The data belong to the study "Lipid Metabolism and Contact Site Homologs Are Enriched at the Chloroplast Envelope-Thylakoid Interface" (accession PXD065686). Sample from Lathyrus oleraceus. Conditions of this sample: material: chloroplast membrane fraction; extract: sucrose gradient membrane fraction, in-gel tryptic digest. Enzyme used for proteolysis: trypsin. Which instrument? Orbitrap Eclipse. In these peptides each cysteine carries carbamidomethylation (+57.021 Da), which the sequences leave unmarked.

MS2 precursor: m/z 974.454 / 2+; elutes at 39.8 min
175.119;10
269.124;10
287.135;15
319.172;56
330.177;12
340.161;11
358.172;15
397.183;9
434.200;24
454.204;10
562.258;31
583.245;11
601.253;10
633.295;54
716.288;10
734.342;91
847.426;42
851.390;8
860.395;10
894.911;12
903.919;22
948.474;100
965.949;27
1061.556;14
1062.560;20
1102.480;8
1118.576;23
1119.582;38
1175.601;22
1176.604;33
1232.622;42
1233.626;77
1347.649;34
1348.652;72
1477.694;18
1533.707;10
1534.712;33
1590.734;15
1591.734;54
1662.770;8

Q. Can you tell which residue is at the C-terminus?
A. R (arginine).

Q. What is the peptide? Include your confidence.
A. AASGAGGEDGGGITLTAQDGSR, firm

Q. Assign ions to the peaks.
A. {"175.119": "y1", "269.124": "b4-H2O", "287.135": "b4", "319.172": "y3", "330.177": "a5", "340.161": "b5-H2O", "358.172": "b5", "397.183": "b6-H2O", "434.200": "y4", "454.204": "b7-H2O", "562.258": "y5", "583.245": "b8-H2O", "601.253": "b8", "633.295": "y6", "716.288": "b9", "734.342": "y7", "847.426": "y8", "851.390": "y19-NH3^2+", "894.911": "y20-NH3^2+", "948.474": "y9", "1061.556": "y10", "1118.576": "y11", "1175.601": "y12", "1232.622": "y13", "1347.649": "y14", "1533.707": "y16", "1590.734": "y17"}

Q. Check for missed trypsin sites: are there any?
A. None.

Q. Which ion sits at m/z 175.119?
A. The peak at m/z 175.119 comes from y1, that is, the last residue (R), charge 1+.

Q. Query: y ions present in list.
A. y1, y3, y4, y5, y6, y7, y8, y9, y10, y11, y12, y13, y14, y16 and y17.